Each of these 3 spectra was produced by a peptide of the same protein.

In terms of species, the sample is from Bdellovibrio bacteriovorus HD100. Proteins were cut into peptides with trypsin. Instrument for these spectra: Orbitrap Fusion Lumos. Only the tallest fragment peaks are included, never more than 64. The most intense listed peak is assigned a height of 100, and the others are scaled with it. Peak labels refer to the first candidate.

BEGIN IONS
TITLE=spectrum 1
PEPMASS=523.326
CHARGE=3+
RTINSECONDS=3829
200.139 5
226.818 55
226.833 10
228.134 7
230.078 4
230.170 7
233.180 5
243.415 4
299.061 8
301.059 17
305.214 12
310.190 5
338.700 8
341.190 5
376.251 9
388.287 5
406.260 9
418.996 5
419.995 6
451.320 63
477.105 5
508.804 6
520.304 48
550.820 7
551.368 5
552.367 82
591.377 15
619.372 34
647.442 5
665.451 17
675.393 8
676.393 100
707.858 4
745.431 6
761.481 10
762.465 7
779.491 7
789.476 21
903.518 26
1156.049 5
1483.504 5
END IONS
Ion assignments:
int(LN-CO) 200.139
int(LN) 228.134
intact tag 305.214
b1 406.260
y1 451.320
b3 520.304
y2 552.367
a4 591.377
b4 619.372
y3-H2O 647.442
y3 665.451
b5 676.393
y4-H2O 761.481
y4-NH3 762.465
y4 779.491
b6 789.476
b7 903.518
Call: [TMTpro]-TGGVGLNLTK[TMTpro]
Probability correct: 0.99

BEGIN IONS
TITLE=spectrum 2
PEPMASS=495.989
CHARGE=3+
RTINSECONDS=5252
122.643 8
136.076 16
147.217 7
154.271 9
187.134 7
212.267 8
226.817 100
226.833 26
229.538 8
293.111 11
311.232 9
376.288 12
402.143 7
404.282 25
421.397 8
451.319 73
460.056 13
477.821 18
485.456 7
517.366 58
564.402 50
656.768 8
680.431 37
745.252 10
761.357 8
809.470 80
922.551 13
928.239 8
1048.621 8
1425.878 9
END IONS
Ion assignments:
imm(Y) 136.076
int(YE) 293.111
a1 376.288
b1 404.282
y1 451.319
b2 517.366
y2 564.402
b3 680.431
b4 809.470
b5 922.551
Call: [TMTpro]-VLYEILK[TMTpro]
Probability correct: 0.99

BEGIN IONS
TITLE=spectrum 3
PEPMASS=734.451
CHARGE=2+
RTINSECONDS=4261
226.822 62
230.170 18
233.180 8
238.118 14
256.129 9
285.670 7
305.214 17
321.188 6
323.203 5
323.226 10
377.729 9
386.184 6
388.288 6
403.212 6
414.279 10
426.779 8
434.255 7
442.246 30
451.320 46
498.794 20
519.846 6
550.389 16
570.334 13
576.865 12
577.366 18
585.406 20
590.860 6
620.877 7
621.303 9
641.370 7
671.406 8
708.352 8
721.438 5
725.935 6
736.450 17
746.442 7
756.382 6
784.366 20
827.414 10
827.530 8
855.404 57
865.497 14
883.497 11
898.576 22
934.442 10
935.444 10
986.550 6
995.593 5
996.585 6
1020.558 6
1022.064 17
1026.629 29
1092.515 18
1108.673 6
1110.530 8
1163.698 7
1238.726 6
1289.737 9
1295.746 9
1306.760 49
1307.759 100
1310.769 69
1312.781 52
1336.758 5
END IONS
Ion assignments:
intact tag 305.214
y7²⁺ 414.279
b5²⁺ 442.246
b6²⁺ 498.794
b2 570.334
y5 585.406
b8²⁺ 590.860
b3 641.370
parent-NH3²⁺ 725.935
b4-H2O 736.450
y7 827.530
b5-H2O 865.497
b5 883.497
y8 898.576
b6 996.585
y9 1026.629
Call: [TMTpro]-HQALELLALR
Probability correct: 0.99

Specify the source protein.
Putative helicase/SNF2 family domain protein (Bd1666, Q6MMG5).

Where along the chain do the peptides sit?
VLYEILK (631-637), HQALELLALR (813-822), TGGVGLNLTK (1231-1240).

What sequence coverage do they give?
Residue count: 27 covered of 1330 total (2%).